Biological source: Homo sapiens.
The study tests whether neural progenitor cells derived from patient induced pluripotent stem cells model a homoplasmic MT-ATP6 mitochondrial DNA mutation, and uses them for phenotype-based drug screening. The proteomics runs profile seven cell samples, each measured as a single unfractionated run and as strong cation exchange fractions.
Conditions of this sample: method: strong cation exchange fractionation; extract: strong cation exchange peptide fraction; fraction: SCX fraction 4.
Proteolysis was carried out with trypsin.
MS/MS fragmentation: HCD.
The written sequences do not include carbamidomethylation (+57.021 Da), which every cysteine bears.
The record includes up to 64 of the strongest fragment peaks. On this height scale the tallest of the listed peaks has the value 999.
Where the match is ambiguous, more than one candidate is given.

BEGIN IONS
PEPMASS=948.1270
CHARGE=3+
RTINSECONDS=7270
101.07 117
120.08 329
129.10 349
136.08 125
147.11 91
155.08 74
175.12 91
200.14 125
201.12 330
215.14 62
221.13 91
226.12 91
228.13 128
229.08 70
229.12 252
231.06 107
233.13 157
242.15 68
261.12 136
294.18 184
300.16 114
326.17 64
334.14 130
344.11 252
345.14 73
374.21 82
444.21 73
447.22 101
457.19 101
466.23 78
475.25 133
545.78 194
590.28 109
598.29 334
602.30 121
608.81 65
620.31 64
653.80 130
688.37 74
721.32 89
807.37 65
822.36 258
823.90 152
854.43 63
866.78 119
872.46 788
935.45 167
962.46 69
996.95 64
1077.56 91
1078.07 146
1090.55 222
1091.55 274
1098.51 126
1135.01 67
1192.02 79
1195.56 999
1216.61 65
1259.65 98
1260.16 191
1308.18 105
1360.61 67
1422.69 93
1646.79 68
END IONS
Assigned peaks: 101.07: imm(Q); 129.10: y1-H2O; 136.08: imm(Y); 147.11: y1; 200.14: b2; 345.14: int. QTD; 374.21: int. LPY; 444.21: int. VQTD; 475.25: y5; 590.28: y6; 598.29: y11^2+; 602.30: b5; 653.80: b12^2+; 721.32: y7; 822.36: y8; 823.90: b15^2+; 935.45: y9; 962.46: b9; 1098.51: y10; 1195.56: y11; 1422.69: y13
Top candidate: AKCELSSSVQTDINLPYLTMDSSGPK picked at isotope +1 (fairly confident, 90%)
Mods: only the fixed ones
Monoisotopic mass: 2840.3572 Da
Bond coverage: 13 of 25
Protein: Stress-70 protein, mitochondrial (HSPA9, P38646)
Precursor neutral mass: 2841.359 Da (M+1 peak)